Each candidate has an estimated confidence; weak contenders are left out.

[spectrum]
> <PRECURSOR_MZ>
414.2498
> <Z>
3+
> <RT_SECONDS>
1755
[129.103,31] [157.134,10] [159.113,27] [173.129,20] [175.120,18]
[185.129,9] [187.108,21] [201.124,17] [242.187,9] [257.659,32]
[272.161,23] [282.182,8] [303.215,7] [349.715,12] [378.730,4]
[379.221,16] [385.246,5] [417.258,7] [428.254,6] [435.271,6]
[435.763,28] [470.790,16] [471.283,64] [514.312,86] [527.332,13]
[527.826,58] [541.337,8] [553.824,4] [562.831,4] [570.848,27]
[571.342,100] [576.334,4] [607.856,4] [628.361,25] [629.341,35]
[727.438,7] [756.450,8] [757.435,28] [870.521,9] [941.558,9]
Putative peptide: VSLALKN(+0.98)PNKR, confident
Molecular formula: C54H97N17O16
Calculated mass: 1239.7299 Da
Mass error: -1.9 ppm
Measured neutral mass: 1239.728 Da
Order not fixed by the main ion series: none
Fragment annotation: 571.34 -> y10 2+, 514.31 -> y4, 471.28 -> y8 2+, 527.83 -> y9 2+, 629.34 -> y5, 257.66 -> y4 2+, 435.76 -> y7 2+, 757.44 -> y6, 159.11 -> a2, 272.16 -> int SLA, 187.11 -> b2, 173.13 -> int SL-CO, 175.12 -> y1, 201.12 -> int SL, 379.22 -> y6 2+, 157.13 -> int LA-CO, 870.52 -> y7, 185.13 -> int LA, 941.56 -> y8, 242.19 -> int LK, 282.18 -> b3-H2O, 417.26 -> y3, 727.44 -> b7, 303.22 -> y2, 428.25 -> int ALKN(+0.98), 385.25 -> int SLAL, 562.83 -> y10-NH3 2+

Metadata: Species: Homo sapiens. The proteins were cleaved with trypsin. These are HCD spectra.